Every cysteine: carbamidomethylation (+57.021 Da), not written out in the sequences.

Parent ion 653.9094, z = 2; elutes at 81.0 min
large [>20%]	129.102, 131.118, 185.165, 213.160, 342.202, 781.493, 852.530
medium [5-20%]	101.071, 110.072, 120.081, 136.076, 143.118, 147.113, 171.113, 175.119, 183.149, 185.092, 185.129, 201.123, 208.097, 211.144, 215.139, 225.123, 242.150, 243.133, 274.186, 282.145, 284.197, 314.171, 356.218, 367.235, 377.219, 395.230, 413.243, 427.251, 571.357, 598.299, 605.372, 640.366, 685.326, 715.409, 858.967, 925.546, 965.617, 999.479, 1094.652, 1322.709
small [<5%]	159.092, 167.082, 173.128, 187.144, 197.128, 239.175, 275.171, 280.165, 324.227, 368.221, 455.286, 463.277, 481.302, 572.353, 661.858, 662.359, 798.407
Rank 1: VLELAPIPVTVR [99%]
PTMs: none
Matched intensity: 41%
From protein: Lipoprotein (MXAN_1928, Q1DB01)
Protein positions: 207-218
Observed mass: 1305.804 Da
Order taken from the database: V1-L2, P6-I7, P8-T10
Assigned peaks: 781.49 is y7 | 213.16 is b2 | 185.17 is a2 | 342.20 is b3 | 852.53 is y8 | 571.36 is y5 | 175.12 is y1 | 965.62 is y9 | 1094.65 is y10 | 314.17 is internal ELA | 356.22 is internal LEL | 605.37 is b6-H2O | 274.19 is y2 | 455.29 is b4
Probably co-isolated: LQPPSIPLISNLSGHEAGK (3+), giving 147.11 is y1 | 242.15 is b2 | 275.17 is y3 | 598.30 is y6 | 685.33 is y7 | 798.41 is y8 | 999.48 is y10 | 1322.71 is y13

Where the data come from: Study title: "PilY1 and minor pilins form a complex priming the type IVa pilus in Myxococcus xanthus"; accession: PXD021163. The origin of the sample is Myxococcus xanthus DK 1622. The sample: strain: DK1622 derivative. Digestion protease: trypsin. Note that the instrument was Q Exactive.